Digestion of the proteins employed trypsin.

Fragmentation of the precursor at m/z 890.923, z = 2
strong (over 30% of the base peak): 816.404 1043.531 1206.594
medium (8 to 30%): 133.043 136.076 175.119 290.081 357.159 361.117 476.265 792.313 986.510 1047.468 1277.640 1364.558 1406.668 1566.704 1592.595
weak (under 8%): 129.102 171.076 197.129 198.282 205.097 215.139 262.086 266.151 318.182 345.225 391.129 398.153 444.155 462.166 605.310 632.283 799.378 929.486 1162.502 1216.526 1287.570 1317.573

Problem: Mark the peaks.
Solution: 175.119 is y1 +R; 345.225 is y3 +GL; 476.265 is y4 +M; 605.310 is y5 +E; 816.404 is y7 +PN; 929.486 is y8 +L; 986.510 is y9 +G; 1043.531 is y10 +G; 1206.594 is y11 +Y; 1277.640 is y12 +A; 1406.668 is y13 +E; 1566.704 is y14 +C(+57.02); 215.139 is b2 +LT; 799.378 is y7-17; 197.129 is b2-18; 357.159 is b3-18; 1287.570 is b12-18; 262.086 is internal-TC(+57.02); 290.081 is internal-C(+57.02)E; 361.117 is internal-C(+57.02)EA; 391.129 is internal-TC(+57.02)E; 462.166 is internal-TC(+57.02)EA; 133.043 is C(cam) immonium; 136.076 is Y immonium

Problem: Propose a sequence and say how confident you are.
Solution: LTC(+57.02)EAYGGLPNEMGLR
Probability: 99%
Probable co-eluting peptide: GFLVSDDGVVC(+57.02)PEC(+57.02)AR, charge 2, m/z 890.90; its peaks: 205.097 is b2; 318.182 is b3; 632.283 is y5; 792.313 is y6; 1047.468 is y9; 1162.502 is y10; 1364.558 is y12